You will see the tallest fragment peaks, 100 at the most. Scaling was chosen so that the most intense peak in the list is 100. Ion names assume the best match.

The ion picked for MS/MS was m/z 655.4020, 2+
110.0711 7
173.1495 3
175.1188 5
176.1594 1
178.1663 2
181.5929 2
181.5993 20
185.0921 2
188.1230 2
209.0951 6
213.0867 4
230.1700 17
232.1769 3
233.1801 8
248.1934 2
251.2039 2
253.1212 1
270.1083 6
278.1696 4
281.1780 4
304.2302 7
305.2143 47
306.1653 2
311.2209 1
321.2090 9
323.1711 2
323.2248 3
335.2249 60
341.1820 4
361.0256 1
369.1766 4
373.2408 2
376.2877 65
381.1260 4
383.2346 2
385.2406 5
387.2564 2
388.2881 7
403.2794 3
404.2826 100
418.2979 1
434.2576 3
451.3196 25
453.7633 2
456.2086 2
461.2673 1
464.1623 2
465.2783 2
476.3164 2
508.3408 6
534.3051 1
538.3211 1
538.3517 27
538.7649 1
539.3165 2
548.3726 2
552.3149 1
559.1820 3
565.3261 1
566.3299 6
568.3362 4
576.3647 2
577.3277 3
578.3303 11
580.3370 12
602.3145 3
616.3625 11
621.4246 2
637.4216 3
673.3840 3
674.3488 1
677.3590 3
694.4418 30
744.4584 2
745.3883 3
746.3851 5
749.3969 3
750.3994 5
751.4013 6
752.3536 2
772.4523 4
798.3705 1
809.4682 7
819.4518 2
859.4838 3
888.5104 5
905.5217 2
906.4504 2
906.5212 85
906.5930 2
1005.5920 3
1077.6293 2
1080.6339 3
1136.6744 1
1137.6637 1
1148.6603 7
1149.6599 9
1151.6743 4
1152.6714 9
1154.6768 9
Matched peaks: 404.2826 -> b(1), 906.5212 -> y(6), 376.2877 -> a(1), 305.2143 -> whole tag, 694.4418 -> y(4), 538.3517 -> y(2), 451.3196 -> y(1), 616.3625 -> b(3), 809.4682 -> y(5), 270.1083 -> internal PDG, 888.5104 -> y(6)-H2O, 772.4523 -> b(5), 213.0867 -> internal PD, 369.1766 -> internal PDGV, 673.3840 -> b(4), 859.4838 -> b(6), 637.4216 -> y(3), 456.2086 -> internal PDGVS, 453.7633 -> y(6) 2+, 744.4584 -> a(5), 185.0921 -> internal PD-CO
Interpretation: [+304.2071]-VPDGVSK[+304.2071]
Probability correct: 99%
Other possibilities: none
Monoisotopic mass: 1308.7898 Da; Precursor mass error: -0.3 ppm; Intensity explained: 54%; Bonds covered: 6 of 6; Protein match: Apolipoprotein B-100 (Apob, E9Q414); Position in protein: 726-732

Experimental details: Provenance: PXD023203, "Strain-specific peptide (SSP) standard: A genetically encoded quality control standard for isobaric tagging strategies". The sample originates from Mus musculus. Proteolysis was carried out with trypsin. Instrument = Orbitrap Eclipse; fragmentation = HCD.